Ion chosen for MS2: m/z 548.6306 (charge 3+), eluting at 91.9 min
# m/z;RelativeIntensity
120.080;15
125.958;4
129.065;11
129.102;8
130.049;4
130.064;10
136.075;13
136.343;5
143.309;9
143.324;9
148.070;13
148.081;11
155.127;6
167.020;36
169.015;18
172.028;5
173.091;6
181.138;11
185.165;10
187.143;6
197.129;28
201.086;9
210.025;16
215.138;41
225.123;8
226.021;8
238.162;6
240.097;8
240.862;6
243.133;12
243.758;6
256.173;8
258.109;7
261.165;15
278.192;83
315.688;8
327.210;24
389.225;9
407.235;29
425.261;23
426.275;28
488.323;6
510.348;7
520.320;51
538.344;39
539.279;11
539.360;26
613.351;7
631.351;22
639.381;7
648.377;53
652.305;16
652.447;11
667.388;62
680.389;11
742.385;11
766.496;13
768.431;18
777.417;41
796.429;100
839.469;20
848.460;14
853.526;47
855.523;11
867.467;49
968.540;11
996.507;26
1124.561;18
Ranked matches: {"R[Label:13C(6)]YVLEEAEQLEPR[Label:13C(6)]": "firm"}
Mods: a heavy SILAC label on R1 and a heavy SILAC label on R13; Formula: C59[13C]12H114N20O24; Intensity explained: 62%; Backbone bonds with an ion: 10 of 12; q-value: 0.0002; Species: Homo sapiens; Order taken from the database: R1-V3
Interpreted peaks:
136.075 → imm Y
173.091 → int. EA-CO
181.138 → y1
201.086 → int. EA
215.138 → int. LE-CO
225.123 → int. LE-H2O
240.097 → int. EQ-H2O
243.133 → int. LE
258.109 → int. EQ
261.165 → y2-NH3
278.192 → y2
315.688 → y5-H2O²⁺
389.225 → y3-H2O
407.235 → y3
425.261 → b3
510.348 → a4
520.320 → y4
538.344 → b4
631.351 → y5-NH3
648.377 → y5
667.388 → b5
768.431 → a6
777.417 → y6
796.429 → b6
839.469 → a7
848.460 → y7
867.467 → b7
996.507 → b8
1124.561 → b9

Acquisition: The origin of the sample is Homo sapiens. Recorded for this sample: strain: HEK293T; material: cells; extract: FLAG pull-down of PP7-tagged RNA. Protease for the digest: trypsin. The peptide ions were fragmented by HCD; the mass spectrometer was Orbitrap Fusion.